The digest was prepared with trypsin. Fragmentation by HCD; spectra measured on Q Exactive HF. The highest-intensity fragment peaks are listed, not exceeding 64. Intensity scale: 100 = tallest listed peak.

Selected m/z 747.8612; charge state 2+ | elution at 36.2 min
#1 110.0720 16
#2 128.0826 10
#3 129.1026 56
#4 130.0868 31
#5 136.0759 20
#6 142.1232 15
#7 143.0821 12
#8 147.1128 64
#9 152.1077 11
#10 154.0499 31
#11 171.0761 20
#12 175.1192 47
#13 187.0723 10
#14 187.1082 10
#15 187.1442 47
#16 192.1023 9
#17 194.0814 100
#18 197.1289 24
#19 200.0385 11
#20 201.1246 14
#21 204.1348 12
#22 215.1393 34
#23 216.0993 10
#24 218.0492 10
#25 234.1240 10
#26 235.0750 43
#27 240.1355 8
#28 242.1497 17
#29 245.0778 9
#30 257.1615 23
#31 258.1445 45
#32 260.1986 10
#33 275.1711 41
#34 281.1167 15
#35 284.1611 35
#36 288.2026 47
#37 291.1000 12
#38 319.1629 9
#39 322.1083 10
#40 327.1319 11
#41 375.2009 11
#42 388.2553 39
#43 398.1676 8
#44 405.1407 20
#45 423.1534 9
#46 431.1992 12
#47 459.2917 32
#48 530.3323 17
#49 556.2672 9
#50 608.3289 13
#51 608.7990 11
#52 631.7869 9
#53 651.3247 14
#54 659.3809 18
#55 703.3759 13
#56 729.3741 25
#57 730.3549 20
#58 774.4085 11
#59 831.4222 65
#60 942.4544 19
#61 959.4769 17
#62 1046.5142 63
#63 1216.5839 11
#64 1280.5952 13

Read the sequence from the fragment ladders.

A precursor at m/z 747.8612 with charge 2+ means a neutral mass of 1493.708 Da.

y ions read from the C-terminal end; the starting point is water plus a proton (19.018):
y1 147.1128: +128.0950 = K
y2 275.1711: +128.0583 = Q
y3 388.2553: +113.0842 = L/I
y4 459.2917: +71.0364 = A
y5 530.3323: +71.0406 = A
y6 659.3809: +129.0486 = E
y7 774.4085: +115.0276 = D
y8 831.4222: +57.0137 = G
y9 959.4769: +128.0547 = Q
y10 1046.5142: +87.0373 = S
y12 1280.5952: +234.0810 = a gap that may be A + Y, or F + S, or M(+15.99) + S (this step gives no order)
MH+ exceeds the last y ion by 214.12, corresponding to a gap that may be L/I + T (this step gives no order)

From these steps alone: [gap 214.12][gap 234.0810]SQGDEAALQK. Any L could be I.

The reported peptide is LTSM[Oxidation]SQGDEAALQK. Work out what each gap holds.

214.12: LT, 214.132 by calculation
234.0810: SM[Oxidation], 234.067 by calculation
Total: 1493.703 Da calculated, 1493.708 Da from the precursor.

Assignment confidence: 0.99
What each peak is: y(1)-H2O = 129.1026, y(1)-NH3 = 130.0868, internal-AA = 143.0821, y(1) = 147.1128, a(2) = 187.1442, b(2)-H2O = 197.1289, b(2) = 215.1393, internal-SQ = 216.0993, internal-SM[Oxidation] = 235.0750, internal-LQ = 242.1497, internal-DE = 245.0778, y(2)-H2O = 257.1615, y(2)-NH3 = 258.1445, y(2) = 275.1711, b(3)-H2O = 284.1611, internal-SM[Oxidation]S = 322.1083, y(3) = 388.2553, internal-TSM[Oxidation]S = 423.1534, b(4)-H2O = 431.1992, y(4) = 459.2917, y(5) = 530.3323, y(12)-H2O 2+ = 631.7869, y(6) = 659.3809, y(7) = 774.4085, y(8) = 831.4222, y(9)-NH3 = 942.4544, y(9) = 959.4769, y(10) = 1046.5142, y(12)-CH4SO = 1216.5839, y(12) = 1280.5952